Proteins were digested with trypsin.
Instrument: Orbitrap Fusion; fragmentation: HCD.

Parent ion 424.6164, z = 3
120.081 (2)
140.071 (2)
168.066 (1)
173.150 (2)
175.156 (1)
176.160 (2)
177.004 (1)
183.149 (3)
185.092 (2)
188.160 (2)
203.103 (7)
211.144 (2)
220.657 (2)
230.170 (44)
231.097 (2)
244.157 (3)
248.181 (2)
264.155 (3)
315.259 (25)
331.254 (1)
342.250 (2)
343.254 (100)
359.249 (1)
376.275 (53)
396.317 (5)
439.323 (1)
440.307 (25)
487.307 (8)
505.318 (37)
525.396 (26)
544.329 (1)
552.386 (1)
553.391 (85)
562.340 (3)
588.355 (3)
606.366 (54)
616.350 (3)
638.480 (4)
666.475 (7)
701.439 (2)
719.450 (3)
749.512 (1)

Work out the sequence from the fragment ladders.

The 3+ precursor ion, m/z 424.6164, has neutral mass 1270.827 Da.

The y ions, taken from the C-terminus, build up from water plus a proton (19.018):
y1 376.275: +357.257 = K(+229.16)
y2 505.318: +129.043 = E
y3 606.366: +101.048 = T
y4 719.450: +113.084 = L/I
From the last y ion up to MH+: 552.38 = an unresolved gap

b ions, from the N-terminus, starting at a proton (1.007):
b1 343.254: +342.247 = L/I with the terminal +229.16
b2 440.307: +97.053 = P
b3 553.391: +113.084 = L/I
b4 666.475: +113.084 = L/I
MH+ minus water minus the last b ion: 587.35 = an unresolved gap

The peptide in the match is [TMT6plex]-IPLITEK[TMT6plex], at 1270.827 Da by calculation. The masses do not tell L from I, so that choice is not read from the ladders.

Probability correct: 0.99
Annotated peaks: [(376.275, "y1"), (505.318, "y2"), (606.366, "y3"), (719.450, "y4"), (343.254, "b1"), (440.307, "b2"), (553.391, "b3"), (666.475, "b4"), (359.249, "y1-NH3"), (487.307, "y2-H2O"), (244.157, "y2-H2O^2"), (588.355, "y3-H2O"), (701.439, "y4-H2O"), (749.512, "b5-H2O"), (315.259, "a1"), (525.396, "a3"), (638.480, "a4"), (183.149, "int(PL-CO)"), (203.103, "int(TE-CO)"), (211.144, "int(PL)"), (231.097, "int(TE)"), (230.170, "cleaved tag")]